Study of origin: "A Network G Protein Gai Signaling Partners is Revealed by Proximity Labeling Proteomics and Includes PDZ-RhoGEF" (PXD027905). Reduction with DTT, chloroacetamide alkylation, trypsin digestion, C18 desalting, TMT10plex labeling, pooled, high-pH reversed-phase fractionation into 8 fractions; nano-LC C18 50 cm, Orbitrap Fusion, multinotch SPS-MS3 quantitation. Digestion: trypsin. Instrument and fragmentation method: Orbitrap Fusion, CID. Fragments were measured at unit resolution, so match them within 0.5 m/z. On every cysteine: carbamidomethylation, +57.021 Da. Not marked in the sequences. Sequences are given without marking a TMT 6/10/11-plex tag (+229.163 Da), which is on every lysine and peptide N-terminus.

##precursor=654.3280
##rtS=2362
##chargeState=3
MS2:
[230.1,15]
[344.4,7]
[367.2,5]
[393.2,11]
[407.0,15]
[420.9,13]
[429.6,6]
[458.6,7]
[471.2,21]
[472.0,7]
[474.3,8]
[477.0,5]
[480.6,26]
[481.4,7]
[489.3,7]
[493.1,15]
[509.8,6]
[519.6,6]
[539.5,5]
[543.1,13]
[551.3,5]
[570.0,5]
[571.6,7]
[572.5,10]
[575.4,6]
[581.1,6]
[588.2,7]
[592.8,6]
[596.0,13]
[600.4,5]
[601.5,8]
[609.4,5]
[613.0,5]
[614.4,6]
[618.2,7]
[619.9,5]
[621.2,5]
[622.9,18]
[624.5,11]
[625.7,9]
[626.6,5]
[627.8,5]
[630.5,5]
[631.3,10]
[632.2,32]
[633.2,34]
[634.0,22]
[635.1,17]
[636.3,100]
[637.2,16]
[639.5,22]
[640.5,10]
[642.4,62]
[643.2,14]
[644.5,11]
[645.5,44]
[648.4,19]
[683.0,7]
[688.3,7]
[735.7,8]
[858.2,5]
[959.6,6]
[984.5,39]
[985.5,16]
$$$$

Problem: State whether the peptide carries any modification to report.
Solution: None to report.

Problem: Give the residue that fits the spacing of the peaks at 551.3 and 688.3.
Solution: Gap: 137.0 | Match: histidine (H) | Residue mass: 137.1

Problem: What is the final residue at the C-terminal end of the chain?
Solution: Arginine (R).

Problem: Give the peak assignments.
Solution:
474.3: y(4)
984.5: y(10)
493.1: y(10)^2
543.1: y(11)^2 +T
471.2: y(14)^3 +HST
367.2: b(1) +H
551.3: b(3) +PS
688.3: b(4) +H
407.0: b(10)^3
959.6: b(7)-18
648.4: p-18^3
985.5: y(10)+i

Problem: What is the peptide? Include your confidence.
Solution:
- HPSHSTTPSGPGDEVAR 0.95

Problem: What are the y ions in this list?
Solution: y4, y10, y11 and y14.